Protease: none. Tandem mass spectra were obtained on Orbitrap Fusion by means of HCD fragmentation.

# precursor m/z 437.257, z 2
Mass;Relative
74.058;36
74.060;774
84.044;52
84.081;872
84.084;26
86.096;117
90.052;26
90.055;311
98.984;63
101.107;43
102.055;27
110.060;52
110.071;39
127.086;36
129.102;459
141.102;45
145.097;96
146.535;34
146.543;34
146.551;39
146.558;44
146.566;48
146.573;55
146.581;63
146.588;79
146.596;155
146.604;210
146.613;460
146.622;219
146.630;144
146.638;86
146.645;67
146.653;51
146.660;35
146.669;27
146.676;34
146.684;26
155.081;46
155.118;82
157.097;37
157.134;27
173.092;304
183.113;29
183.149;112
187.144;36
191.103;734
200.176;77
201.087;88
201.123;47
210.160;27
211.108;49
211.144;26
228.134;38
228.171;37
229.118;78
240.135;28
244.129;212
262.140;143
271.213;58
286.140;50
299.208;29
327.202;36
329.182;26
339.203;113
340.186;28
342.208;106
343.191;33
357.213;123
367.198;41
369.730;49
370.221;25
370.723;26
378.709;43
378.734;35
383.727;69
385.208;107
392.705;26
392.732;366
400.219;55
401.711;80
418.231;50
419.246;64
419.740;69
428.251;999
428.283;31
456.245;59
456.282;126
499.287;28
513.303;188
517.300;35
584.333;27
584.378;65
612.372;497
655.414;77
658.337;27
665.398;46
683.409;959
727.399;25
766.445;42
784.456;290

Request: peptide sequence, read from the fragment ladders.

Precursor: m/z 437.257; charge: 2+; neutral mass: 872.499 Da.

y ions, from the C-terminus, starting at water plus a proton (19.018):
y1 90.055: +71.037 = A
y2 191.103: +101.048 = T
y3 262.140: +71.037 = A
y? 418.231: +156.091 = possibly R, or G + V
y? 517.300: +99.069 = V
MH+ - last y ion: 356.21 = a stretch of undetermined residues

The b series goes from the N-terminus, and its starting value is a proton (1.007):
b2 228.171: +227.164 = possibly K + V
b3 357.213: +129.042 = E
b4 456.282: +99.069 = V
b5 513.303: +57.021 = G
b6 612.372: +99.069 = V
b7 683.409: +71.037 = A
b8 784.456: +101.047 = T
Remainder from the last b ion to MH+ minus water: 71.04 = A

Together the steps give [227.164]EVGVATA, with each open stretch written as its mass.

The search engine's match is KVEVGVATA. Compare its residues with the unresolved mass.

The gap of 227.164 is KV, calculated 227.163.
Whole peptide: calculated 872.497 Da, measured 872.499.

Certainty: 99%
Fragment matches:
90.055: y1
191.103: y2
262.140: y3
418.231: y5
517.300: y6
228.171: b2
357.213: b3
456.282: b4
513.303: b5
612.372: b6
683.409: b7
342.208: b7²⁺
784.456: b8
392.732: b8²⁺
173.092: y2-H2O
244.129: y3-H2O
400.219: y5-H2O
499.287: y6-H2O
727.399: y8-H2O
210.160: b2-H2O
211.144: b2-NH3
339.203: b3-H2O
340.186: b3-NH3
665.398: b7-H2O
766.445: b8-H2O
383.727: b8-H2O²⁺
101.107: a1
200.176: a2
584.378: a6
655.414: a7
428.251: precursor-H2O²⁺
129.102: internal-VG-CO
157.097: internal-VG
201.123: internal-VE-CO
211.108: internal-VE-H2O
228.134: internal-GVA
229.118: internal-VE
286.140: internal-EVG
327.202: internal-VGVA
329.182: internal-GVAT
385.208: internal-VEVG
74.060: T immonium
84.044: E-H2O immonium
84.081: K-NH3 immonium
102.055: E immonium